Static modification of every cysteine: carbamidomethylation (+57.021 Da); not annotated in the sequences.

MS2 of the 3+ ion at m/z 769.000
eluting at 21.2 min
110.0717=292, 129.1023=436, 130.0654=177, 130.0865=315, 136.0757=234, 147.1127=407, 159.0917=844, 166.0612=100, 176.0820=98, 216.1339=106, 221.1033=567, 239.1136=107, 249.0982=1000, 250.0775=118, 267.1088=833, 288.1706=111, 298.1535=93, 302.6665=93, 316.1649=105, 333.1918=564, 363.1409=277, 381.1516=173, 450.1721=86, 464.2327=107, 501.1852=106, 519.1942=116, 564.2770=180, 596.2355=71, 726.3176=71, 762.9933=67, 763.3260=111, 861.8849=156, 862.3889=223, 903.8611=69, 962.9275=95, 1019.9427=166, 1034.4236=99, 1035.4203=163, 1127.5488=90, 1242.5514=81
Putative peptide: EHNSS[Formyl]PGYYDGRYWTMWK
Confidence in the match: 0.35
Other possibilities: EHNS[Formyl]SPGYYDGRYWTMWK, probability 0.05; anything else, probability 0.60
Assignments for the leading candidate: {"147.1127": "y1", "333.1918": "y2", "464.2327": "y3", "1127.5488": "y8", "564.2770": "y8^2", "861.8849": "y13^2", "962.9275": "y15^2", "1019.9427": "y16^2", "267.1088": "b2", "381.1516": "b3", "129.1023": "y1-H2O", "130.0865": "y1-NH3", "316.1649": "y2-NH3", "249.0982": "b2-H2O", "363.1409": "b3-H2O", "450.1721": "b4-H2O", "239.1136": "a2", "762.9933": "precursor-H2O^3", "763.3260": "precursor-NH3^3", "596.2355": "internal PGYYD", "110.0717": "H immonium", "136.0757": "Y immonium", "159.0917": "W immonium", "862.3889": "y13^2 13C"}

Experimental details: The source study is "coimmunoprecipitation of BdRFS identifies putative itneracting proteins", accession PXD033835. Organism: Brachypodium distachyon. The study looks for proteins that interact with the Brachypodium distachyon Regulator of Stress and Flowering protein (BdRFS) in healthy leaf tissue. An N-terminally His-SUMO-tagged BdRFS, truncated by its first 45 residues to make it soluble, was used as bait for co-immunoprecipitation, and the eluted proteins were identified by LC-MS/MS. Conditions of this sample: material: leaf; health: healthy; extract: co-immunoprecipitation eluate, in-gel trypsin digest. The protein sample was treated with trypsin for digestion. Recorded with HCD fragmentation (instrument: Q Exactive HF).